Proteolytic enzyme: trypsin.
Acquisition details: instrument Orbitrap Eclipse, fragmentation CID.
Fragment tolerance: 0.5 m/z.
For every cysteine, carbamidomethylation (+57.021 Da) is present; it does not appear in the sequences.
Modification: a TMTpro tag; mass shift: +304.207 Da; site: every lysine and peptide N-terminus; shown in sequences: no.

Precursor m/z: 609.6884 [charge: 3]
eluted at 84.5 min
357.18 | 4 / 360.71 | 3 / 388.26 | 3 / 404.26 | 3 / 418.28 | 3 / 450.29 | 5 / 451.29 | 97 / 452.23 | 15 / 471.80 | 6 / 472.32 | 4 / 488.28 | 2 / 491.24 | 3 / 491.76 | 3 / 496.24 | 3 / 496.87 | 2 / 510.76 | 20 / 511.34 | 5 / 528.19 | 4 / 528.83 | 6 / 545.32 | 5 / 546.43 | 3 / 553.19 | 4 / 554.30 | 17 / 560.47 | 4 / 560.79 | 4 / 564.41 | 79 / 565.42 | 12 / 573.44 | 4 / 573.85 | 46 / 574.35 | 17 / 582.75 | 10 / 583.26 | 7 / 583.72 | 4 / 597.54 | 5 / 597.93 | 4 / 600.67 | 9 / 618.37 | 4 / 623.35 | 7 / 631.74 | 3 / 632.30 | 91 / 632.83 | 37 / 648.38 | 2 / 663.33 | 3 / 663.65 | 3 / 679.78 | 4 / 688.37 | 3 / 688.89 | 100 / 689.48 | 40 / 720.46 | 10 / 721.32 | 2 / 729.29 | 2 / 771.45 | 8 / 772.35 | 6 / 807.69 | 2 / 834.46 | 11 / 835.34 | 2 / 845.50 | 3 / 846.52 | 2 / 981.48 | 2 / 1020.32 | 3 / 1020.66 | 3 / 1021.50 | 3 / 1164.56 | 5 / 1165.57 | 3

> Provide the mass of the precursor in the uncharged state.
The neutral mass is 1826.043 Da, from (m/z − 1.00728) × 3.

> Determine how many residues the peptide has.
Residue count: 11.

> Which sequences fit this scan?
{"ITEDAWSGVLK": "99%"}

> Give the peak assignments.
y1 (451.29), y2 (564.41), y3 (663.33), y4 (720.46), y5(2+) (404.26), b1 (418.28), b3 (648.38), b5 (834.46), b6 (1020.66), b6(2+) (510.76), b7(2+) (554.30), b8 (1164.56), b8(2+) (582.75), b9(2+) (632.30), b10(2+) (688.89), b8-H2O(2+) (573.85), a2 (491.24), y1 isotope (452.23), y2 isotope (565.42), y4 isotope (721.32), b5 isotope (835.34), b8 isotope (1165.57)

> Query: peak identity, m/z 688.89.
The signal at m/z 688.89 corresponds to b10(2+), namely the first 10 residues (ITEDAWSGVL), charge 2+.

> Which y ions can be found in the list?
y1, y2, y3, y4 and y5.

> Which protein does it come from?
HTH marR-type domain-containing protein (KY5_7831, A0A291QMB7), residues 104 to 114.

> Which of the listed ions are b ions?
b1, b3, b5, b6, b7, b8, b9 and b10.